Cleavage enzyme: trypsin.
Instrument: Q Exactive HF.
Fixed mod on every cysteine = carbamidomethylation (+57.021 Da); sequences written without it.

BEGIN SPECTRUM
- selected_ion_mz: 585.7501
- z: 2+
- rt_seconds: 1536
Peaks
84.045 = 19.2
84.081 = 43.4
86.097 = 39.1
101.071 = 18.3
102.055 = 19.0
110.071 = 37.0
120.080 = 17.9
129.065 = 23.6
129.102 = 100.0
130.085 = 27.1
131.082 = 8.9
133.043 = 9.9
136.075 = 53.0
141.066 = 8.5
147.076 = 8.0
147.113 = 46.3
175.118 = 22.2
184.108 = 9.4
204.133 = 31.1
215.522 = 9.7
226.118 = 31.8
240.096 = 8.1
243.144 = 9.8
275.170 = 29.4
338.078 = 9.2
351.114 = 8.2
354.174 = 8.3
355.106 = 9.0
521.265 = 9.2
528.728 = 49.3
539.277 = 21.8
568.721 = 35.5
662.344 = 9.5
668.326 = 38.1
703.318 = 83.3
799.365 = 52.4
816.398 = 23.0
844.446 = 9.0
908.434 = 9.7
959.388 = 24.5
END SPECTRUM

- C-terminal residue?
  It is lysine (K).

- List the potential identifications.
  NPCMETYAGK [0.99]

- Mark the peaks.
  - 84.045: immonium E-H2O
- 84.081: immonium K-NH3
- 102.055: immonium E
- 129.102: y1-H2O
- 130.085: y1-NH3
- 133.043: immonium C(cam)
- 136.075: immonium Y
- 147.113: y1
- 184.108: a2
- 204.133: y2
- 275.170: y3
- 355.106: b3-NH3
- 521.265: y5-H2O
- 528.728: y9^2
- 539.277: y5
- 668.326: y6
- 799.365: y7
- 959.388: y8

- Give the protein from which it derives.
  Peptidase M14 domain-containing protein (A0A7M7G9H0), residues 264 to 273.

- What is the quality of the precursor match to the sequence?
  The calculated m/z comes out at 585.7495, for an error of +1.0 ppm.

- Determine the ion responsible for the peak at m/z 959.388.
  Peak m/z 959.388 -> y8: the last 8 residues (CMETYAGK), charge 1+.